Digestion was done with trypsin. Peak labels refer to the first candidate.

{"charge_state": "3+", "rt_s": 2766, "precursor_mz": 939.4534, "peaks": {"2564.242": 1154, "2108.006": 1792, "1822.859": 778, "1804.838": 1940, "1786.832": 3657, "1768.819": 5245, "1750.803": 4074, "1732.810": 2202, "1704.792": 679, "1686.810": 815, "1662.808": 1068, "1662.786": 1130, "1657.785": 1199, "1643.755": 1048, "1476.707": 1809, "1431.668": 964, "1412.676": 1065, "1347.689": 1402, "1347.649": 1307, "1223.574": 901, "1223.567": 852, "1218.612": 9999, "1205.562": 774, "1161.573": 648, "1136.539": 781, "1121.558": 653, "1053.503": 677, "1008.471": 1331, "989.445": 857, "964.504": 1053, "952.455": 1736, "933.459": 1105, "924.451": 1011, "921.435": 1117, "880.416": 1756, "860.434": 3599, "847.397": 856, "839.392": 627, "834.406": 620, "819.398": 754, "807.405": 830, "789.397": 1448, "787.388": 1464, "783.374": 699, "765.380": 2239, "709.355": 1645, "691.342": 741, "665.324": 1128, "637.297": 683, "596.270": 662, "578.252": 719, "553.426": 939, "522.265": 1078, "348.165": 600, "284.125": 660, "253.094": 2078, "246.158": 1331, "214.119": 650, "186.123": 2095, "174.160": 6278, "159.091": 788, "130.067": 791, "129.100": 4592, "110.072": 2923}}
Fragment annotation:
ion	m/z
H immonium	110.072
W immonium	159.091
y2	246.158
b2	253.094
b3-H2O	348.165
y4	522.265
b5-H2O	578.252
b5	596.270
y5	637.297
y11-H2O++	665.324
b6-H2O	691.342
b6	709.355
y6	765.380
b15-H2O++	839.392
y7	880.416
y16-NH3++	924.451
prec-H2O+++	933.459
b8	952.455
y8	1008.471
b9	1053.503
y9	1121.558
b10-H2O	1136.539
y20++	1161.573
y10	1218.612
b11-H2O	1223.567
y11	1347.649
y12	1476.707
y14	1662.786
y18	2108.006
y22	2564.242
First choice: HDLETLGWTTSVEEPLQDKDFEAR
P(correct): 99%
Modifications: none
Chemical formula: C123H186N32O44
Monoisotopic mass: 2815.3301 Da
Precursor error: +2.9 ppm
Share of listed intensity explained: 44%
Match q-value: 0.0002
Residues whose order the peaks leave open: H1-D2, L3-E4, G7-W8, S11-V12, F21-E22, A23-R24